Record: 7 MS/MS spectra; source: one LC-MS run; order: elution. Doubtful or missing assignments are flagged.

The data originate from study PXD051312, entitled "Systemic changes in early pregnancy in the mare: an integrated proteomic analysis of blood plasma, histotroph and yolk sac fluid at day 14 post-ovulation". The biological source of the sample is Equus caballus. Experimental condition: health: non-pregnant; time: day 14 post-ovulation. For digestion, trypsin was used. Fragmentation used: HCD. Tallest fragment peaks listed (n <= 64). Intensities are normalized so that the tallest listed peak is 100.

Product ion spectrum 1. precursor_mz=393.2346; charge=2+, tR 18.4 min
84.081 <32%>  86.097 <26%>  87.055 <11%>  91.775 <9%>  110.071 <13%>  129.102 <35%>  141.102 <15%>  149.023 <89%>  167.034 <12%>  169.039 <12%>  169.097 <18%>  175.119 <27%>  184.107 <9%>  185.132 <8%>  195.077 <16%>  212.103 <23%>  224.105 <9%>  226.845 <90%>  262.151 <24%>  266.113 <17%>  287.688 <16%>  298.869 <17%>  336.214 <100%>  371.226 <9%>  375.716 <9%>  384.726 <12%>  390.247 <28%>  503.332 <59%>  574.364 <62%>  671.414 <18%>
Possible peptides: {"NPALKSR": "very strong"}
Mass error: -1.1 ppm; Bond coverage: 6 of 6
Explained peaks: y1 175.12; y2 262.15; y3 390.25; y4 503.33; y5 574.36; y5++ 287.69; y6 671.41; y6++ 336.21; b2 212.10; b2-NH3 195.08; b3-NH3 266.11; a1 87.06; a2 184.11; precursor-NH3++ 384.73; int(PA-CO) 141.10; int(PA) 169.10; imm K-NH3 84.08; imm L/I 86.10

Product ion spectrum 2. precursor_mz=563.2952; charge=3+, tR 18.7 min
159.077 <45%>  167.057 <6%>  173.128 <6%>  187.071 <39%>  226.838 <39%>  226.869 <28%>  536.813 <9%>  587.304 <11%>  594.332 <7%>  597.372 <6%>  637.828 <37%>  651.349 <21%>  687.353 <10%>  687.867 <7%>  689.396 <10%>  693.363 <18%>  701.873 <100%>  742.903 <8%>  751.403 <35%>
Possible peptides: {"DAVTNDRVQTTRPSK": "strong"}
Mass error: -0.7 ppm; Bond coverage: 6 of 14
Explained peaks: y6 689.40; y9++ 536.81; y10++ 594.33; y11++ 651.35; y12++ 701.87; y13++ 751.40; b2 187.07; y12-NH3++ 693.36; y13-NH3++ 742.90; a2 159.08

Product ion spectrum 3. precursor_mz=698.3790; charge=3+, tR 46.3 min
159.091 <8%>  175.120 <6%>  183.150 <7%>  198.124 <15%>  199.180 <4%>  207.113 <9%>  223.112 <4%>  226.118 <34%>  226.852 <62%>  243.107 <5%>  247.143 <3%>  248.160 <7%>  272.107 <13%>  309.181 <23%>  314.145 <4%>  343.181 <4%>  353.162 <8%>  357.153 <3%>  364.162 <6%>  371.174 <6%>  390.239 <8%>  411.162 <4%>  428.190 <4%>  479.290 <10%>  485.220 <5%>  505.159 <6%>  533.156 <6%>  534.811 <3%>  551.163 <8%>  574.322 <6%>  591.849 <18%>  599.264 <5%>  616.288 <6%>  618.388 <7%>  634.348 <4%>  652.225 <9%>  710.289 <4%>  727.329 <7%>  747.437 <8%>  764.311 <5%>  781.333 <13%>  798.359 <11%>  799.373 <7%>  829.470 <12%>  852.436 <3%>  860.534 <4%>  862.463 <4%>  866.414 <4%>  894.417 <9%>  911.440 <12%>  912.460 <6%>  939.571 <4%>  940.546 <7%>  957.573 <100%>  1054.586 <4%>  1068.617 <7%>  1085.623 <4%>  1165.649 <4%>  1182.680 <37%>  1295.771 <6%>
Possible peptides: {"C[Pyro-carbamidomethyl]KVNNQALPQPIERTITK": "moderate"}
Explained peaks: y2 248.16; y5 618.39; y6 747.44; y7 860.53; y8 957.57; y8++ 479.29; y9 1085.62; y10 1182.68; y10++ 591.85; y11 1295.77; b2 272.11; b3 371.17; b4 485.22; b5 599.26; b6 727.33; b6++ 364.16; b7 798.36; b8 911.44; y8-H2O 939.57; y8-NH3 940.55; y9-NH3 1068.62; y9-NH3++ 534.81; y10-NH3 1165.65; b3-H2O 353.16; b6-NH3 710.29; b7-NH3 781.33; b8-NH3 894.42; a3 343.18; int(PQ-CO) 198.12; int(PQ) 226.12; int(NQ) 243.11; int(NQA) 314.15; int(NNQ) 357.15; int(NNQA) 428.19

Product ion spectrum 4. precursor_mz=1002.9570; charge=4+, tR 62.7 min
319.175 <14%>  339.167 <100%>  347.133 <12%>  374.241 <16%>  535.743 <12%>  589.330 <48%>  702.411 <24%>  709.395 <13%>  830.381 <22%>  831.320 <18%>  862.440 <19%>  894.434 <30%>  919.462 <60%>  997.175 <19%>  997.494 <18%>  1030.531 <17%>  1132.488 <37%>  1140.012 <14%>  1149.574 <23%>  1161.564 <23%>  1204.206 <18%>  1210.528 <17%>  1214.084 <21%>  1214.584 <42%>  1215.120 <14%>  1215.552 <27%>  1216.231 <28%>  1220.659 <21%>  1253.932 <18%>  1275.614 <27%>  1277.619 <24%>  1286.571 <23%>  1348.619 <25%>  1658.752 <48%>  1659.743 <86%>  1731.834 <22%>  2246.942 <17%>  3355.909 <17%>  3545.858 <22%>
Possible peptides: {"YSNPSNC[Carbamidomethyl]FGRESEAIC[Carbamidomethyl]EKFSQQLNNQGC[Carbamidomethyl]LSQQVK picked at isotope +1": "moderate", "YSNPSN[Deamidated]C[Carbamidomethyl]FGRESEAIC[Carbamidomethyl]EKFSQQLNNQGC[Carbamidomethyl]LSQQVK": "very weak"}
The 1 Da shift has two readings: isotope or deamidation.
Taxon: Equus caballus
Explained peaks under the best match: y3 374.24; y5 589.33; y6 702.41; y7 862.44; y8 919.46; y10 1161.56; y11 1275.61; y15 1731.83; y23++ 1348.62; y19-NH3++ 1140.01; b3-H2O 347.13

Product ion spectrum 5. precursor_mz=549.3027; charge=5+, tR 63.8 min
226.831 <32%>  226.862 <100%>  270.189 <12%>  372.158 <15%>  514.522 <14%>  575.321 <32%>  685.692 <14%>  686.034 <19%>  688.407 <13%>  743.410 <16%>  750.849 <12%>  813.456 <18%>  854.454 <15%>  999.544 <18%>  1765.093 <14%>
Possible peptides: {"TTMKIIPFNRIAIGEGQQFHLGAAK picked at isotope +1": "very weak", "TTMKIIPFN[Deamidated]RIAIGEGQQFHLGAAK": "very weak"}
The 1 Da shift has two readings: isotope or deamidation.
Explained peaks under the best match: y7 743.41; y9 999.54; b5 575.32; b6 688.41; y8-NH3 854.45

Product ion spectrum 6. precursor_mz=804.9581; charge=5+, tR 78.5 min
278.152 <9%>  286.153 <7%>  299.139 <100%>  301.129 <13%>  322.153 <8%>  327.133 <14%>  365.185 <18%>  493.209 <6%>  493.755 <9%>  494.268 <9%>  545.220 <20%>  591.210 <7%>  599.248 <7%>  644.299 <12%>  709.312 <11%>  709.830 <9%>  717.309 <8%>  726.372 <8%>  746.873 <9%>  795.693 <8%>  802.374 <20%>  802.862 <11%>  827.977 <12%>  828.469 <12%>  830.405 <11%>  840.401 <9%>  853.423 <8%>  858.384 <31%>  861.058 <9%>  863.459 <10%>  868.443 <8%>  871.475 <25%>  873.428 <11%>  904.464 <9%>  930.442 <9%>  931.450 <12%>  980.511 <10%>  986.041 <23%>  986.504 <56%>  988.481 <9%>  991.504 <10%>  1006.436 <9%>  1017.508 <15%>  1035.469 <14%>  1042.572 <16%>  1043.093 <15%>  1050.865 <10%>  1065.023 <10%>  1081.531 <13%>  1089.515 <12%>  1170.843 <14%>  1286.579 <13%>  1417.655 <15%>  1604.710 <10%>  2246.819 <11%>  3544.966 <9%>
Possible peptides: {"YYWGGQYSWDMAKHGTDDGVVWMNWKGSWYSMK picked at isotope +1": "weak"}
Explained peaks: y2 278.15; y3 365.19; y7 858.38; y10 1286.58; y11 1417.66; y11++ 709.31; y12++ 802.37; b2 327.13; a2 299.14; int(WGG) 301.13

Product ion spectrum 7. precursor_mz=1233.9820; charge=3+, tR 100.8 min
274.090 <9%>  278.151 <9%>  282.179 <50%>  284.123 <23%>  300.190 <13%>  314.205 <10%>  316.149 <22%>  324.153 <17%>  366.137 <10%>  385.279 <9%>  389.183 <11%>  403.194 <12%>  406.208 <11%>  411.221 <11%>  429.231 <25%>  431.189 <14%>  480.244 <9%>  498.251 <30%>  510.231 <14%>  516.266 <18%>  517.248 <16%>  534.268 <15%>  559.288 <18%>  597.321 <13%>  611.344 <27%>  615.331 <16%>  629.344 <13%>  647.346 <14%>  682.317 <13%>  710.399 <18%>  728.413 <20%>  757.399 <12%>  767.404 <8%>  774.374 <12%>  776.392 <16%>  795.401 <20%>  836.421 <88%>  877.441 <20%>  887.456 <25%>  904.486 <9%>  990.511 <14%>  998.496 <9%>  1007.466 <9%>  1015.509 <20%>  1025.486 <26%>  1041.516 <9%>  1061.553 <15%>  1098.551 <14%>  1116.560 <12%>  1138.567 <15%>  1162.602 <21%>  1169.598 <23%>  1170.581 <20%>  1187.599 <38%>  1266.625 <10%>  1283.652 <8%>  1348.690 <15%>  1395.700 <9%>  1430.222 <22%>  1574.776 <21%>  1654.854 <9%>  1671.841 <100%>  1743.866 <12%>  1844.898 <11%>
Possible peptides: {"VSLLSDLLPADFKSQLQTAPPEWTALTEIQQMK picked at isotope +1": "weak", "VSLLSDLLPADFKSQLQ[Deamidated]TAPPEWTALTEIQQMK": "very weak", "VSLLSDLLPADFKSQ[Deamidated]LQTAPPEWTALTEIQQMK": "very weak"}
The 1 Da shift has two readings: isotope or deamidation.
Explained peaks under the best match: y2 278.15; y3 406.21; y4 534.27; y5 647.35; y6 776.39; y7 877.44; y8 990.51; y9 1061.55; y10 1162.60; y11 1348.69; y13 1574.78; y14 1671.84; y14++ 836.42; b3 300.19; b6 615.33; b7 728.41; y3-NH3 389.18; y4-NH3 517.25; y19-NH3++ 1098.55; b3-H2O 282.18; b6-H2O 597.32; b7-H2O 710.40; int(PAD) 284.12; int(SLL) 314.21; int(LSD) 316.15; int(PPE) 324.15; int(LLSD) 429.23; int(PADF) 431.19; int(PPEW) 510.23; int(PADFK) 559.29; int(PPEWTA) 682.32